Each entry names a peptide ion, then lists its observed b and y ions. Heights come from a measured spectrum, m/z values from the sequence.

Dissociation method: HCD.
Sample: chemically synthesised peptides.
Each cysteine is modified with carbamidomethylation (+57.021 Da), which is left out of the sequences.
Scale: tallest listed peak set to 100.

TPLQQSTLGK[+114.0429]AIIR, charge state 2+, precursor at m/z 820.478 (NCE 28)
```text
• 175.119 Th, 22 <y1>
• 199.108 Th, 17 <b2>
• 288.203 Th, 14 <y2>
• 312.192 Th, 21 <b3>
• 401.287 Th, 11 <y3>
• 440.250 Th, 40 <b4>
• 472.324 Th, 24 <y4>
• 568.309 Th, 25 <b5>
• 655.341 Th, 9 <b6>
• 664.886 Th, 15 <y11^2>
• 714.462 Th, 13 <y5>
• 721.428 Th, 20 <y12^2>
• 756.389 Th, 6 <b7>
• 769.954 Th, 53 <y13^2>
• 771.484 Th, 68 <y6>
• 869.473 Th, 9 <b8>
• 884.568 Th, 29 <y7>
• 985.615 Th, 40 <y8>
• 1072.647 Th, 100 <y9>
• 1168.632 Th, 7 <b10>
• 1200.706 Th, 92 <y10>
• 1239.669 Th, 5 <b11>
• 1328.765 Th, 41 <y11>
• 1352.753 Th, 5 <b12>
• 1441.849 Th, 21 <y12>
• 1465.837 Th, 8 <b13>
```

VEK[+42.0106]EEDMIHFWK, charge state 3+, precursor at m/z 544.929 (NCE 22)
```text
• 147.113 Th, 2 <y1>
• 229.118 Th, 21 <b2>
• 309.163 Th, 4 <y4^2>
• 333.192 Th, 3 <y2>
• 365.705 Th, 1 <y5^2>
• 399.224 Th, 7 <b3>
• 431.226 Th, 6 <y6^2>
• 480.261 Th, 4 <y3>
• 488.739 Th, 3 <y7^2>
• 528.266 Th, 2 <b4>
• 553.260 Th, 7 <y8^2>
• 577.263 Th, 3 <b9^2>
• 617.319 Th, 8 <y4>
• 617.782 Th, 20 <y9^2>
• 650.798 Th, 1 <b10^2>
• 702.834 Th, 100 <y10^2>
• 730.404 Th, 2 <y5>
• 767.356 Th, 35 <y11^2>
• 772.336 Th, 6 <b6>
• 861.444 Th, 1 <y6>
• 903.376 Th, 3 <b7>
• 976.471 Th, 1 <y7>
• 1105.514 Th, 2 <y8>
• 1234.556 Th, 1 <y9>
```

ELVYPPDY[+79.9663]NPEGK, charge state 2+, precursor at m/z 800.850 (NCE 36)
```text
• 147.113 Th, 6 <y1>
• 204.134 Th, 18 <y2>
• 243.134 Th, 100 <b2>
• 333.177 Th, 4 <y3>
• 342.202 Th, 27 <b3>
• 430.230 Th, 19 <y4>
• 500.195 Th, 23 <y8^2>
• 544.273 Th, 8 <y5>
• 548.721 Th, 43 <y9^2>
• 787.302 Th, 11 <y6>
• 902.329 Th, 10 <y7>
• 999.382 Th, 44 <y8>
• 1096.435 Th, 77 <y9>
• 1259.498 Th, 5 <y10>
```

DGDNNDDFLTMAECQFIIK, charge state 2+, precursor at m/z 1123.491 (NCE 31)
```text
• 147.113 Th, 24 <y1>
• 173.056 Th, 4 <b2>
• 260.197 Th, 34 <y2>
• 288.083 Th, 9 <b3>
• 373.281 Th, 20 <y3>
• 402.126 Th, 14 <b4>
• 516.168 Th, 19 <b5>
• 520.349 Th, 23 <y4>
• 631.195 Th, 22 <b6>
• 648.408 Th, 13 <y5>
• 746.222 Th, 14 <b7>
• 808.439 Th, 38 <y6>
• 893.291 Th, 18 <b8>
• 937.481 Th, 48 <y7>
• 1006.375 Th, 5 <b9>
• 1008.518 Th, 76 <y8>
• 1107.422 Th, 3 <b10>
• 1139.559 Th, 54 <y9>
• 1240.606 Th, 100 <y10>
• 1353.691 Th, 37 <y11>
• 1500.759 Th, 14 <y12>
• 1615.786 Th, 5 <y13>
```

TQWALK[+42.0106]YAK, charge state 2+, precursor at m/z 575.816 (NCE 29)
```text
• 147.113 Th, 6 <y1>
• 218.150 Th, 4 <y2>
• 230.114 Th, 61 <b2>
• 381.213 Th, 10 <y3>
• 416.193 Th, 6 <b3>
• 461.263 Th, 3 <y7^2>
• 487.230 Th, 3 <b4>
• 551.319 Th, 14 <y4>
• 664.403 Th, 16 <y5>
• 735.440 Th, 35 <y6>
• 921.519 Th, 100 <y7>
```

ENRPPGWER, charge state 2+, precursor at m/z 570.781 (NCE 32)
```text
• 175.119 Th, 100 <y1>
• 244.093 Th, 74 <b2>
• 304.162 Th, 47 <y2>
• 322.661 Th, 2 <y5^2>
• 371.188 Th, 25 <y6^2>
• 400.194 Th, 35 <b3>
• 449.238 Th, 6 <y7^2>
• 483.725 Th, 2 <b8^2>
• 490.241 Th, 15 <y3>
• 497.247 Th, 3 <b4>
• 506.260 Th, 78 <y8^2>
• 547.262 Th, 33 <y4>
• 644.315 Th, 63 <y5>
• 651.321 Th, 11 <b6>
• 741.368 Th, 71 <y6>
• 837.400 Th, 14 <b7>
• 897.469 Th, 85 <y7>
• 966.443 Th, 20 <b8>
```

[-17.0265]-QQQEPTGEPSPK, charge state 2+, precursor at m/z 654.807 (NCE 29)
```text
• 147.113 Th, 3 <y1>
• 240.098 Th, 23 <b2>
• 244.166 Th, 10 <y2>
• 331.198 Th, 2 <y3>
• 368.156 Th, 47 <b3>
• 406.711 Th, 12 <y8^2>
• 428.250 Th, 26 <y4>
• 497.199 Th, 17 <b4>
• 535.262 Th, 1 <y10^2>
• 557.293 Th, 2 <y5>
• 614.314 Th, 11 <y6>
• 715.362 Th, 5 <y7>
• 812.415 Th, 100 <y8>
• 941.457 Th, 8 <y9>
```

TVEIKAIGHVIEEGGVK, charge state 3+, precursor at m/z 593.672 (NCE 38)
```text
• 147.113 Th, 54 <y1>
• 201.123 Th, 96 <b2>
• 246.181 Th, 11 <y2>
• 303.203 Th, 11 <y3>
• 330.166 Th, 34 <b3>
• 360.224 Th, 40 <y4>
• 443.250 Th, 6 <b4>
• 475.277 Th, 18 <b9^2>
• 484.264 Th, 13 <y9^2>
• 489.267 Th, 36 <y5>
• 512.775 Th, 10 <y10^2>
• 524.811 Th, 5 <b10^2>
• 569.317 Th, 7 <y11^2>
• 604.835 Th, 16 <y12^2>
• 618.309 Th, 44 <y6>
• 642.382 Th, 6 <b6>
• 668.883 Th, 27 <y13^2>
• 710.396 Th, 2 <b13^2>
• 725.425 Th, 12 <y14^2>
• 731.393 Th, 100 <y7>
• 789.946 Th, 8 <y15^2>
• 812.488 Th, 10 <b8>
• 830.462 Th, 51 <y8>
• 949.547 Th, 10 <b9>
• 967.521 Th, 15 <y9>
• 1024.542 Th, 44 <y10>
• 1048.615 Th, 3 <b10>
• 1137.626 Th, 15 <y11>
• 1208.663 Th, 18 <y12>
• 1336.758 Th, 3 <y13>
```

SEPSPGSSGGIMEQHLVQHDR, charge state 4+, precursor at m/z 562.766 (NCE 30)
```text
• 175.119 Th, 10 <y1>
• 217.082 Th, 39 <b2>
• 290.146 Th, 2 <y2>
• 427.205 Th, 9 <y3>
• 431.544 Th, 15 <y10^3>
• 452.741 Th, 5 <y7^2>
• 469.238 Th, 6 <y11^3>
• 488.246 Th, 2 <y12^3>
• 507.253 Th, 2 <y13^3>
• 516.770 Th, 9 <y8^2>
• 555.263 Th, 16 <y4>
• 581.292 Th, 25 <y9^2>
• 616.632 Th, 100 <y17^3>
• 645.643 Th, 10 <y18^3>
• 646.812 Th, 84 <y10^2>
• 654.332 Th, 14 <y5>
• 677.994 Th, 9 <y19^3>
• 703.354 Th, 10 <y11^2>
• 731.865 Th, 18 <y12^2>
• 760.375 Th, 27 <y13^2>
• 767.416 Th, 11 <y6>
• 803.891 Th, 10 <y14^2>
• 843.348 Th, 2 <b10>
• 847.396 Th, 15 <b17^2>
• 875.918 Th, 22 <y16^2>
• 904.475 Th, 8 <y7>
• 924.445 Th, 30 <y17^2>
• 967.961 Th, 4 <y18^2>
• 1032.533 Th, 2 <y8>
```

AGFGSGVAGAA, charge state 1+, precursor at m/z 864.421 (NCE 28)
```text
• 129.066 Th, 5 <b2>
• 161.092 Th, 4 <y2>
• 218.114 Th, 11 <y3>
• 289.151 Th, 21 <y4>
• 333.156 Th, 16 <b4>
• 388.219 Th, 9 <y5>
• 445.241 Th, 14 <y6>
• 477.209 Th, 37 <b6>
• 532.273 Th, 14 <y7>
• 576.278 Th, 100 <b7>
• 589.294 Th, 19 <y8>
• 647.315 Th, 79 <b8>
• 704.336 Th, 44 <b9>
• 736.362 Th, 16 <y9>
• 775.373 Th, 88 <b10>
• 793.384 Th, 35 <y10>
```

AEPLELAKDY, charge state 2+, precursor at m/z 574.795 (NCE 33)
```text
• 182.081 Th, 11 <y1>
• 201.087 Th, 28 <b2>
• 297.108 Th, 12 <y2>
• 298.140 Th, 4 <b3>
• 411.224 Th, 4 <b4>
• 425.203 Th, 25 <y3>
• 474.755 Th, 100 <y8^2>
• 496.240 Th, 20 <y4>
• 539.277 Th, 6 <y9^2>
• 540.266 Th, 2 <b5>
• 609.324 Th, 22 <y5>
• 738.367 Th, 48 <y6>
• 851.451 Th, 27 <y7>
• 948.504 Th, 34 <y8>
• 967.509 Th, 2 <b9>
```

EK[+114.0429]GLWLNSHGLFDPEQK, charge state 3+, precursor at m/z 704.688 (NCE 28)
```text
• 147.113 Th, 13 <y1>
• 275.171 Th, 15 <y2>
• 372.188 Th, 19 <b2>
• 429.209 Th, 2 <b3>
• 501.267 Th, 100 <y4>
• 535.767 Th, 7 <y9^2>
• 542.293 Th, 3 <b4>
• 579.283 Th, 5 <y10^2>
• 616.294 Th, 5 <y5>
• 636.304 Th, 15 <y11^2>
• 675.352 Th, 2 <b11^2>
• 692.846 Th, 25 <y12^2>
• 728.373 Th, 2 <b5>
• 763.362 Th, 8 <y6>
• 785.886 Th, 37 <y13^2>
• 806.399 Th, 12 <b13^2>
• 841.457 Th, 3 <b6>
• 842.428 Th, 9 <y14^2>
• 870.939 Th, 60 <y15^2>
• 876.446 Th, 6 <y7>
• 933.468 Th, 22 <y8>
• 955.500 Th, 3 <b7>
• 1070.526 Th, 18 <y9>
• 1157.559 Th, 2 <y10>
• 1271.601 Th, 4 <y11>
• 1384.686 Th, 2 <y12>
```

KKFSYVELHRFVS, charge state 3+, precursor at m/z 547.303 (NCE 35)
```text
• 106.050 Th, 9 <y1>
• 129.102 Th, 100 <b2^2>
• 205.118 Th, 3 <y2>
• 257.197 Th, 10 <b2>
• 323.177 Th, 24 <y5^2>
• 327.684 Th, 2 <b5^2>
• 377.218 Th, 2 <b6^2>
• 379.719 Th, 15 <y6^2>
• 404.266 Th, 3 <b3>
• 441.740 Th, 3 <b7^2>
• 444.240 Th, 4 <y7^2>
• 491.298 Th, 2 <b4>
• 493.775 Th, 6 <y8^2>
• 498.282 Th, 2 <b8^2>
• 508.288 Th, 22 <y4>
• 566.811 Th, 3 <b9^2>
• 575.306 Th, 5 <y9^2>
• 618.822 Th, 8 <y10^2>
• 644.862 Th, 5 <b10^2>
• 645.347 Th, 44 <y5>
• 654.361 Th, 9 <b5>
• 692.356 Th, 15 <y11^2>
• 718.396 Th, 4 <b11^2>
• 753.429 Th, 4 <b6>
• 756.404 Th, 15 <y12^2>
• 758.431 Th, 23 <y6>
• 882.472 Th, 5 <b7>
• 887.473 Th, 25 <y7>
• 986.542 Th, 9 <y8>
• 1149.605 Th, 3 <y9>
• 1236.637 Th, 2 <y10>
```

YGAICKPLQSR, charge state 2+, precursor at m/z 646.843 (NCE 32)
```text
• 175.119 Th, 7 <y1>
• 221.092 Th, 32 <b2>
• 262.151 Th, 5 <y2>
• 292.129 Th, 61 <b3>
• 364.724 Th, 2 <y6^2>
• 390.210 Th, 5 <y3>
• 405.213 Th, 7 <b4>
• 444.740 Th, 15 <y7^2>
• 501.282 Th, 13 <y8^2>
• 503.294 Th, 3 <y4>
• 536.800 Th, 11 <y9^2>
• 565.311 Th, 21 <y10^2>
• 600.346 Th, 100 <y5>
• 693.339 Th, 2 <b6>
• 728.441 Th, 34 <y6>
• 888.472 Th, 69 <y7>
• 1001.556 Th, 10 <y8>
• 1031.534 Th, 1 <b9>
• 1072.593 Th, 3 <y9>
• 1129.615 Th, 3 <y10>
```